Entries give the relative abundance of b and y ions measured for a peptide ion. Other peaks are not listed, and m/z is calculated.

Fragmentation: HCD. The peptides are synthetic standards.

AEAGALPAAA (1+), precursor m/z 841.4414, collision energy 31
161.092 40 y2
201.087 70 b2
232.129 50 y3
272.124 80 b3
329.146 100 b4
329.182 999 y4
400.183 370 b5
442.266 100 y5
513.267 160 b6
610.320 20 b7
681.357 30 b8
752.394 20 b9

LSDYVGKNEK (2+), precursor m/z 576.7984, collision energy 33
147.113 130 y1
201.123 290 b2
276.155 40 y2
316.150 390 b3
337.695 50 y6^2+
390.198 170 y3
419.227 190 y7^2+
476.740 370 y8^2+
479.214 120 b4
518.293 80 y4
520.256 919 y9^2+
575.315 999 y5
578.282 50 b5
635.304 10 b6
674.383 629 y6
837.446 400 y7
877.441 30 b8
952.473 549 y8
1006.484 60 b9
1039.505 450 y9

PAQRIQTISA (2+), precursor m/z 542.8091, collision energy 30
169.097 110 b2
177.087 529 y2
290.171 50 y3
297.156 30 b3
347.703 250 b6^2+
391.219 40 y4
398.227 999 b7^2+
453.257 70 b4
454.769 220 b8^2+
498.285 240 b9^2+
519.277 10 y5
566.341 70 b5
694.399 220 b6
788.462 30 y7
795.447 450 b7
908.531 310 b8
916.521 90 y8
987.558 100 y9
995.563 10 b9

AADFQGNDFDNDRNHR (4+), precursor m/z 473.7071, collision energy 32
143.081 330 b2
175.119 440 y1
258.108 559 b3
271.135 10 y6^3+
291.665 300 y4^2+
312.178 70 y2
349.178 40 y5^2+
358.501 30 y8^3+
405.177 220 b4
406.200 819 y6^2+
426.221 70 y3
463.713 999 y7^2+
533.235 40 b5
537.247 999 y8^2+
573.237 20 b15^3+
582.322 70 y4
590.257 30 b6
594.761 709 y9^2+
651.782 280 y10^2+
680.293 759 y11^2+
744.322 110 y12^2+
811.392 10 y6
817.856 20 y13^2+

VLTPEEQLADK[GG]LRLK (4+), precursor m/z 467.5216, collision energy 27
147.113 50 y1
213.160 300 b2
260.197 30 y2
314.207 170 b3
319.866 30 y7^3+
357.561 20 y8^3+
386.264 140 y5^2+
411.260 30 b4
416.298 30 y3
443.777 240 y6^2+
479.296 999 y7^2+
518.626 769 y12^3+
529.382 80 y4
535.838 949 y8^2+
540.303 160 b5
552.309 529 y13^3+
599.867 260 y9^2+
664.388 230 y10^2+
669.345 70 b6
728.910 170 y11^2+
771.520 60 y5
777.436 300 y12^2+
797.404 80 b7
886.547 90 y6
957.584 80 y7

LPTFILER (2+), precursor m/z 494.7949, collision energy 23
211.144 500 b2
417.246 250 y3
438.253 999 y7^2+
530.330 500 y4
677.398 250 y5
778.446 500 y6

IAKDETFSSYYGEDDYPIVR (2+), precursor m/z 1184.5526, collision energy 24
175.119 250 y1
484.324 500 y4
647.388 999 y5
762.414 250 y6
805.409 500 b7
1006.484 250 y8
1063.505 500 y9
1092.492 749 y18^2+
1142.536 250 b10
1226.569 500 y10
1305.600 250 b11
1476.664 500 y12
1563.696 749 y13
1721.718 500 b15